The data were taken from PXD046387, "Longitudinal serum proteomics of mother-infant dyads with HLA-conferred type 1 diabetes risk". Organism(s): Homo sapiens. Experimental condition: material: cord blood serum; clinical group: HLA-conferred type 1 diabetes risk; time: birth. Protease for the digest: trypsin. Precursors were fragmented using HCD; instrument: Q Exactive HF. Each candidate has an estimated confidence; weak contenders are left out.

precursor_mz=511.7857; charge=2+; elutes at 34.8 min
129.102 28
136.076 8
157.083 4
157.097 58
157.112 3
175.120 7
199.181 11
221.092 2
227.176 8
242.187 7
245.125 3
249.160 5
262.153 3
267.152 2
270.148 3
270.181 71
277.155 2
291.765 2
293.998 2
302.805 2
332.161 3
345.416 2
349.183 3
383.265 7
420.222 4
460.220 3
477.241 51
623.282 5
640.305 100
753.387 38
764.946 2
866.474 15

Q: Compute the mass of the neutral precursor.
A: Neutral mass = 2 × (m/z − 1.00728) = 1021.557 Da.

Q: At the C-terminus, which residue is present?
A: Arginine [R].

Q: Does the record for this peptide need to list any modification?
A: Yes, modified as follows: carbamylation on the N-terminus.

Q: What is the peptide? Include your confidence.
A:
1) (carb)-LLIYGASSR 90%

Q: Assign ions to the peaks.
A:
* 129.102 = a1
* 136.076 = Imm-Y
* 157.097 = b1
* 175.120 = y1
* 199.181 = int(LI-CO)
* 221.092 = int(YG)
* 227.176 = int(LI)
* 242.187 = a2
* 245.125 = y2-NH3
* 249.160 = int(IY-CO)
* 262.153 = y2
* 270.181 = b2
* 277.155 = int(IY)
* 349.183 = y3
* 383.265 = b3
* 420.222 = y4
* 460.220 = y5-NH3
* 477.241 = y5
* 623.282 = y6-NH3
* 640.305 = y6
* 753.387 = y7
* 866.474 = y8